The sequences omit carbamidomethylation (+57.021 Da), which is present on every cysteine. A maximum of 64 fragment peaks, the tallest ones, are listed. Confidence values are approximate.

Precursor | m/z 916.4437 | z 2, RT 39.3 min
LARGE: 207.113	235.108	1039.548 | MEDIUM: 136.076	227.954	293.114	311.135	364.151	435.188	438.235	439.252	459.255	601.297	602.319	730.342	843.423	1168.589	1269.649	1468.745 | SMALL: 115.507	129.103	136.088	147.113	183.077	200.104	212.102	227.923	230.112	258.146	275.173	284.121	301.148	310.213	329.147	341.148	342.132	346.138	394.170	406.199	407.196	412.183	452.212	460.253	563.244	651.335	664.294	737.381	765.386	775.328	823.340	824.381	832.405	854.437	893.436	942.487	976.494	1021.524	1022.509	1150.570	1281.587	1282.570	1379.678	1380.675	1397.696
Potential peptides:
#1 AYEAQTEPVLEYYQK | secure
Mods: none | Molecular formula: C84H122N18O28 | Theoretical neutral mass: 1830.8676 Da | Precursor error: +2.9 ppm | Share of listed intensity explained: 73% | Backbone bonds with an ion: 13 of 14 | Order not shown by the fragments: A1-Y2
Labelled peaks: 147.11 is y1, 275.17 is y2, 438.24 is y3, 601.30 is y4, 730.34 is y5, 843.42 is y6, 942.49 is y7, 1039.55 is y8, 1168.59 is y9, 1397.70 is y11, 1468.75 is y12, 235.11 is b2, 364.15 is b3, 435.19 is b4, 563.24 is b5, 664.29 is b6, 129.10 is y1-18, 258.15 is y2-17, 1150.57 is y9-18, 1379.68 is y11-18, 1380.68 is y11-17, 346.14 is b3-18, 775.33 is b7-18, 207.11 is a2, 407.20 is a4, 200.10 is internal AQ, 212.10 is internal QT-18, 230.11 is internal QT, 293.11 is internal YE, 301.15 is internal AQT, 310.21 is internal PVL, 311.14 is internal EAQ-18, 329.15 is internal EAQ, 406.20 is internal LEY, 439.25 is internal EPVL, 602.32 is internal PVLEY, 765.39 is internal PVLEYY, 136.08 is imm. Y

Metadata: The study's record names Mus musculus and Heterocephalus glaber. Enzymatic digestion was performed using trypsin. Note that the data were acquired on Orbitrap Exploris 480 with HCD fragmentation.